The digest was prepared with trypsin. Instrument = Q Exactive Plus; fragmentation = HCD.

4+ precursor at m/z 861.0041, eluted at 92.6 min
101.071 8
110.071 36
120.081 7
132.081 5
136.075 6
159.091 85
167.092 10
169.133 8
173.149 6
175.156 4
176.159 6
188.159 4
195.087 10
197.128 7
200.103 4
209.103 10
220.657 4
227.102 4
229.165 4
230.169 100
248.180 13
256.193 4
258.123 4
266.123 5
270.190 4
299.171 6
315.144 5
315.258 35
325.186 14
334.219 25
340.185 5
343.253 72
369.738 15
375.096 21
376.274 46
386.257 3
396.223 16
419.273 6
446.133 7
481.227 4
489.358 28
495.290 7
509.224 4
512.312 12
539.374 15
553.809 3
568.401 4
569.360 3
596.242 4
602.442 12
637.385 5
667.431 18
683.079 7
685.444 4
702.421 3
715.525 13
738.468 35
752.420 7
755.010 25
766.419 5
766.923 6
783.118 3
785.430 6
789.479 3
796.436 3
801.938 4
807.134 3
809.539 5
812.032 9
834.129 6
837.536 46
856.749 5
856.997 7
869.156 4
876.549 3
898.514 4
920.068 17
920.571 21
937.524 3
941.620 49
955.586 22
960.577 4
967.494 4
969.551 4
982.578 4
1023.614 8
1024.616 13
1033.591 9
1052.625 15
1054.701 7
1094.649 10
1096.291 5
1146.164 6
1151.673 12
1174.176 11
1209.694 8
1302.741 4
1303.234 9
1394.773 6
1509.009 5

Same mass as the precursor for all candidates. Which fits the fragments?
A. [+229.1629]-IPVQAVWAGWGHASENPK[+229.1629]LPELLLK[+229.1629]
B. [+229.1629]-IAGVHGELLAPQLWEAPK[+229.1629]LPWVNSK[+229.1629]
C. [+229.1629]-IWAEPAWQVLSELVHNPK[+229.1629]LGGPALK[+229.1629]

A = [+229.1629]-IPVQAVWAGWGHASENPK[+229.1629]LPELLLK[+229.1629].

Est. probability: 99%
Ion assignments:
101.071  Q immonium
110.071  H immonium
159.091  W immonium
167.092  internal GH-CO
169.133  internal PV-CO
195.087  internal GH
197.128  internal PV
200.103  internal QA
209.103  internal HA
227.102  internal PE
230.169  tag ion
258.123  internal WA
266.123  internal GHA
299.171  internal VQA
315.144  internal WAG
315.258  a1
325.186  internal PVQ
340.185  internal LPE
343.253  b1
376.274  y1
396.223  internal PVQA
489.358  y2
495.290  internal PVQAV
539.374  b3
568.401  internal PK[+229.1629]L
569.360  internal NPK[+229.1629]
602.442  y3
667.431  b4
683.079  y14+++
715.525  y4
738.468  b5
755.010  y9++
766.419  b12++
766.923  b12++ iso1
783.118  y17+++
796.436  b18+++
801.938  b13++
809.539  a6
812.032  y10++
834.129  b19+++
837.536  b6
856.749  precursor-NH3++++
856.997  precursor-NH3++++ iso1
876.549  y11++
920.068  y12++
920.571  y12++ iso1
941.620  y6
955.586  y13++
1023.614  b7
1033.591  y24+++
1052.625  y15++
1054.701  y7
1094.649  b8
1151.673  b9
1174.176  y17++
1209.694  y18++
1302.741  y19++
1303.234  y19++ iso1
1394.773  b11
1509.009  y9